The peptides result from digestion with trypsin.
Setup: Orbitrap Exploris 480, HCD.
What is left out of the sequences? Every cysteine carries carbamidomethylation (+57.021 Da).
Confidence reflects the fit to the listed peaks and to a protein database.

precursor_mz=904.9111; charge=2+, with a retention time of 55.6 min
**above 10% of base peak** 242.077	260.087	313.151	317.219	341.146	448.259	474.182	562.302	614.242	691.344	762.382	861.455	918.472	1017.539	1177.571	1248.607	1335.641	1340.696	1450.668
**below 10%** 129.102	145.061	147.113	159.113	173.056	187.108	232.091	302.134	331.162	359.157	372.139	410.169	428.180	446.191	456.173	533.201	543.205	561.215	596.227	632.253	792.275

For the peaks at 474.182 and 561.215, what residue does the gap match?
Peak-to-peak difference 87.033; matches serine (S), residue mass 87.032.

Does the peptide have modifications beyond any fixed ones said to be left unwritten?
Yes, it is modified: deamidation on N1.

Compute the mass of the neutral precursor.
1807.808 Da, the result of (m/z minus 1.00728) times 2.

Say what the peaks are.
{"y1-H2O+": 129.10, "a2+": 145.06, "y1+": 147.11, "SV-CO internal": 159.11, "b2+": 173.06, "SV internal": 187.11, "a3+": 232.09, "b3-H2O+": 242.08, "b3+": 260.09, "SVD internal": 302.13, "y3+": 317.22, "a4+": 331.16, "b4-H2O+": 341.15, "b4+": 359.16, "a5+": 446.19, "y4+": 448.26, "b5-H2O+": 456.17, "b5+": 474.18, "b6-H2O+": 543.21, "b6+": 561.22, "y5+": 562.30, "b7-H2O+": 614.24, "b7+": 632.25, "y6+": 691.34, "y7+": 762.38, "b8+": 792.28, "y8+": 861.46, "y9+": 918.47, "y10+": 1017.54, "y11+": 1177.57, "y12+": 1248.61, "y13+": 1335.64, "y14+": 1450.67}

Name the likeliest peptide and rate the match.
1) N[+0.9840]GSVDSACVGVAENMGIK 99%

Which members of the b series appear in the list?
b2, b3, b4, b5, b6, b7 and b8.

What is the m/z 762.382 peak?
m/z 762.382 corresponds to y7+, i.e. the last 7 residues (AENMGIK), charge 1+.

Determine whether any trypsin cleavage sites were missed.
No missed sites.